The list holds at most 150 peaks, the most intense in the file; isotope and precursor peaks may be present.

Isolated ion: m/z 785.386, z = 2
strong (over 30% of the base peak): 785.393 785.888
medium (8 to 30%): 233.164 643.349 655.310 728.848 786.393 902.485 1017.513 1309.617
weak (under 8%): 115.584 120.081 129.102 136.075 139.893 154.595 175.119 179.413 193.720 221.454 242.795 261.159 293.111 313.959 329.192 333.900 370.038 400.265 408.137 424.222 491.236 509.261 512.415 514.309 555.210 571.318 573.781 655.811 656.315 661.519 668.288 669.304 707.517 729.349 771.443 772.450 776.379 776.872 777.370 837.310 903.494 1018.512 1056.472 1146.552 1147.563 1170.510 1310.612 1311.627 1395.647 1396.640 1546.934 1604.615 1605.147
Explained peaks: 120.081 imm F, 136.075 imm Y, 175.119 y1+, 233.164 a2+, 261.159 b2+, 293.111 internal YE, 400.265 y3+, 408.137 internal YED, 424.222 b3+, 509.261 y8++, 514.309 y4+, 555.210 internal FYED, 573.781 y9++, 643.349 y5+, 655.310 y10++, 655.811 y10++ iso1, 656.315 y10++ iso2, 668.288 b5+, 728.848 y11++, 729.349 y11++ iso1, 771.443 y6+, 772.450 y6+ iso1, 776.379 precursor-H2O++, 785.393 precursor++, 785.888 precursor++ iso1, 786.393 precursor++ iso2, 902.485 y7+, 903.494 y7+ iso1, 1017.513 y8+, 1018.512 y8+ iso1, 1056.472 b8+, 1146.552 y9+, 1147.563 y9+ iso1, 1170.510 b9+, 1309.617 y10+, 1310.612 y10+ iso1, 1311.627 y10+ iso2, 1395.647 b11+, 1396.640 b11+ iso1
Suggested sequence: LFYEDMKENPKR 0.99
PTMs: none | Formula: C70H108N18O21S | Calculated mass: 1568.7657 Da | Matched intensity: 94% | Cleavages seen: 10 of 11 | Order not shown by the fragments: P10-K11

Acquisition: The sample comes from Homo sapiens. Precursor fragmentation: HCD.